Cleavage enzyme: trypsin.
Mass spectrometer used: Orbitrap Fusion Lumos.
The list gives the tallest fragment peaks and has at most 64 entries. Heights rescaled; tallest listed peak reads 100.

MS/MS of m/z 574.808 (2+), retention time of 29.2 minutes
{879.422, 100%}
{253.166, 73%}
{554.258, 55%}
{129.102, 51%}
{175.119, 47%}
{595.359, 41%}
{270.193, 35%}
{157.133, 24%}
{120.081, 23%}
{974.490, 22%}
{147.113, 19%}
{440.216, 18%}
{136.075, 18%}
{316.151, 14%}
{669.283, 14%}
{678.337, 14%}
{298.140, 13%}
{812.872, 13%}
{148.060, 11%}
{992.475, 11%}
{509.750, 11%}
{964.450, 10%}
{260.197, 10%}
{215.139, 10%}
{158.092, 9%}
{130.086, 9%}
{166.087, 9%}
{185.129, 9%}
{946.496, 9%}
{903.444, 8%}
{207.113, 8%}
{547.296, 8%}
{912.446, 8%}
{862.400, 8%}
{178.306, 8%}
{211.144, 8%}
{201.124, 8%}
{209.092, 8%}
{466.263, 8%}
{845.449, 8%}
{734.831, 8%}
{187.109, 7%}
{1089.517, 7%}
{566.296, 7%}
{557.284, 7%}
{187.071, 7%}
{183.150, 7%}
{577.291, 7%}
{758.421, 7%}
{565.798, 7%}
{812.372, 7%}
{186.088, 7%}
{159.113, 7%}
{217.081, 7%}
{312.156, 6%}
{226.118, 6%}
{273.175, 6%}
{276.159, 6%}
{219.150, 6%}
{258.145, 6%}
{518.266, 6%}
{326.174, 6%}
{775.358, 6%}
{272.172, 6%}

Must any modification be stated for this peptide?
Negative.

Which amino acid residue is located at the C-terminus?
R (arginine).

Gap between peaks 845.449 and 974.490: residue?
The distance between the peaks is 129.041, which fits the residue mass of glutamate (E), 129.043.

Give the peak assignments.
imm Y 136.075, y1-NH3 158.092, y1 175.119, int(PL-CO) 183.150, int(PL) 211.144, int(SE) 217.081, b2-NH3 253.166, b2 270.193, int(PLD) 326.174, y7++ 440.216, y8-NH3++ 509.750, y8++ 518.266, y4 554.258, p-H2O++ 565.798, p-NH3++ 566.296, b5 595.359, y5 669.283, b6 758.421, b7 845.449, y7-NH3 862.400, y7 879.422, a8 946.496, b8 974.490

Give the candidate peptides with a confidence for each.
LRPLDYSER
Match probability: 0.99

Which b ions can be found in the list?
b2, b5, b6, b7 and b8.

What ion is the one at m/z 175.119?
mz=175.119; ion=y1; description=the last residue (R), charge 1+

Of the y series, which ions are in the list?
y1, y4, y5, y7 and y8.